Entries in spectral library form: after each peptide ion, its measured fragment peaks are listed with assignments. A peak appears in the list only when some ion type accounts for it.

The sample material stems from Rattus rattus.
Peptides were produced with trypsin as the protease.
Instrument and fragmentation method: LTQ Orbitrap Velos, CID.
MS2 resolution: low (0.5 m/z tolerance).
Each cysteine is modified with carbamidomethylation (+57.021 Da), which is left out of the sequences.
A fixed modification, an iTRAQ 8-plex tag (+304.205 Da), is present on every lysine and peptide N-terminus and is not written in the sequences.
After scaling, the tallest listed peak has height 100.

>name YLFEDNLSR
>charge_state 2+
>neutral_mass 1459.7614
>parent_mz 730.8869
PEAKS
#1 440.37  25 = a1
#2 468.35  66 = b1
#3 469.37  9 = b1 M+1
#4 471.34  4 = y4-H2O
#5 472.34  10 = y4-NH3
#6 473.43  2 = y4-NH3 M+1
#7 489.36  93 = y4
#8 490.35  20 = y4 M+1
#9 553.43  11 = a2
#10 581.42  39 = b2
#11 582.51  9 = b2 M+1
#12 604.40  27 = y5
#13 605.33  7 = y5 M+1
#14 700.59  9 = a3
#15 728.53  4 = b3
#16 733.47  7 = y6
#17 857.60  16 = b4
#18 858.61  7 = b4 M+1
#19 862.52  3 = y7-H2O
#20 880.52  68 = y7
#21 881.55  25 = y7 M+1
#22 972.60  61 = b5
#23 973.59  29 = b5 M+1
#24 976.61  3 = y8-NH3
#25 993.61  100 = y8
#26 994.64  46 = y8 M+1
#27 1086.61  8 = b6
#28 1087.58  6 = b6 M+1
#29 1199.70  4 = b7
#30 1268.72  3 = b8-H2O
#31 1286.77  3 = b8
#32 1287.72  2 = b8 M+1
//
Est. probability: 0.99

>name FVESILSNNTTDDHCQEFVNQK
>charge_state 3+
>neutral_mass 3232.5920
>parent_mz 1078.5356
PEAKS
#1 424.40  16 = a1
#2 451.43  51 = y1
#3 452.36  81 = b1
#4 551.39  35 = b2
#5 680.51  62 = b3
#6 681.50  14 = b3 M+1
#7 693.51  88 = y3
#8 694.57  13 = y3 M+1
#9 749.53  35 = b4-H2O
#10 767.59  36 = b4
#11 768.60  13 = b4 M+1
#12 792.54  41 = y4
#13 793.58  14 = y4 M+1
#14 880.63  64 = b5
#15 881.58  20 = b5 M+1
#16 939.75  100 = b14++ or y5
#17 993.80  94 = b6
#18 994.75  39 = b6 M+1
#19 1020.66  23 = y14++
#20 1080.69  16 = b7
#21 1148.39  65 = b17++
#22 1179.71  28 = y7-NH3
#23 1180.69  13 = y7-NH3 M+1
#24 1194.75  12 = b8
#25 1196.71  40 = y7
#26 1197.66  17 = y7 M+1
#27 1221.89  38 = b18++
#28 1271.45  44 = b19++
#29 1277.87  22 = y19++
#30 1308.77  15 = b9
#31 1328.51  23 = b20++
#32 1342.31  31 = y20++
#33 1356.75  54 = y8
#34 1357.65  36 = y8 M+1
#35 1392.01  68 = y21++
#36 1409.75  13 = b10
#37 1493.77  25 = y9
#38 1494.76  17 = y9 M+1
#39 1608.81  27 = y10
#40 1609.89  21 = y10 M+1
#41 1625.84  67 = b12
#42 1626.84  52 = b12 M+1
#43 1723.89  19 = y11
#44 1740.93  48 = b13
#45 1741.93  52 = b13 M+1
//
Est. probability: 0.99

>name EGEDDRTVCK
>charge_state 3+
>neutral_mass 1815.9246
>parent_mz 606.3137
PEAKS
#1 434.32  15 = b1
#2 451.45  6 = y1
#3 484.43  34 = y5++
#4 491.31  7 = b2
#5 503.97  12 = b6++
#6 541.90  100 = y6++
#7 611.45  6 = y2
#8 620.34  5 = b3
#9 692.67  31 = y9++
#10 710.58  4 = y3
#11 735.45  57 = b4
#12 736.42  15 = b4 M+1
#13 811.57  5 = y4
#14 850.46  13 = b5
#15 851.49  4 = b5 M+1
//
Est. probability: 0.99

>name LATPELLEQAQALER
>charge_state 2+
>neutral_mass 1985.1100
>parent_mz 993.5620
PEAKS
#1 304.28  4 = y2
#2 390.38  8 = a1
#3 417.39  5 = y3
#4 418.37  42 = b1
#5 419.47  7 = b1 M+1
#6 461.39  2 = a2
#7 488.31  6 = y4
#8 489.37  27 = b2
#9 490.44  5 = b2 M+1
#10 562.41  4 = a3
#11 572.41  22 = b3-H2O
#12 573.47  5 = b3-H2O M+1
#13 590.42  21 = b3
#14 591.42  4 = b3 M+1
#15 616.45  2 = y5
#16 797.49  2 = y7-H2O
#17 815.54  16 = y7
#18 929.62  7 = b6
#19 930.68  4 = b6 M+1
#20 944.56  12 = y8
#21 945.62  5 = y8 M+1
#22 1042.74  6 = b7
#23 1043.68  3 = b7 M+1
#24 1057.66  12 = y9
#25 1058.65  7 = y9 M+1
#26 1170.69  13 = y10
#27 1370.83  3 = b10
#28 1379.76  3 = y12-NH3
#29 1396.76  100 = y12
#30 1397.74  69 = y12 M+1
#31 1497.81  32 = y13
#32 1550.82  6 = y14-H2O
#33 1568.80  49 = y14
#34 1569.79  46 = y14 M+1
#35 1811.93  5 = b14
#36 1813.07  4 = b14 M+1
//
Est. probability: 0.99

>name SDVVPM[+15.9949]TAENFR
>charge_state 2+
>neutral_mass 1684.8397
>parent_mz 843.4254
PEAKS
#1 392.34  9 = b1
#2 436.33  12 = y3
#3 489.32  8 = b2-H2O
#4 507.30  93 = b2
#5 508.32  12 = b2 M+1
#6 578.37  6 = a3
#7 606.42  59 = b3
#8 607.41  8 = b3 M+1
#9 636.35  8 = y5
#10 677.54  13 = a4
#11 705.53  100 = b4
#12 706.53  18 = b4 M+1
#13 802.48  30 = b5
#14 981.53  73 = y8
#15 982.56  33 = y8 M+1
#16 1080.59  19 = y9
#17 1081.60  7 = y9 M+1
#18 1179.57  33 = y10
#19 1180.60  19 = y10 M+1
//
Est. probability: 0.99

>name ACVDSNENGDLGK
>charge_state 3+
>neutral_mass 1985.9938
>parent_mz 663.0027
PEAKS
#1 376.33  13 = b1
#2 377.40  1 = b1 M+1
#3 434.32  7 = y1-NH3
#4 435.36  2 = y1-NH3 M+1
#5 451.39  17 = y1
#6 452.35  3 = y1 M+1
#7 454.28  2 = y6++
#8 508.36  100 = y2
#9 509.34  14 = y2 M+1
#10 536.28  7 = b2
#11 540.84  14 = b7++
#12 589.02  4 = b8-H2O++
#13 597.94  4 = b8++
#14 621.47  28 = y3
#15 622.45  4 = y3 M+1
#16 626.46  13 = b9++
#17 635.41  20 = b3
#18 636.44  2 = b3 M+1
#19 675.16  21 = b10-H2O++
#20 684.05  31 = b10++
#21 731.67  15 = b11-H2O++
#22 736.52  6 = y4
#23 737.58  2 = y4 M+1
#24 740.57  20 = b11++
#25 750.45  10 = b4
#26 751.59  3 = b4 M+1
#27 769.06  7 = b12++
#28 775.47  2 = y5-H2O
#29 793.54  8 = y5
#30 794.57  2 = y5 M+1
#31 837.50  5 = b5
#32 838.54  1 = b5 M+1
#33 907.56  5 = y6
#34 951.50  8 = b6
#35 952.47  3 = b6 M+1
#36 1080.53  8 = b7
#37 1081.56  3 = b7 M+1
#38 1366.56  5 = b10
#39 1367.52  2 = b10 M+1
//
Est. probability: 0.99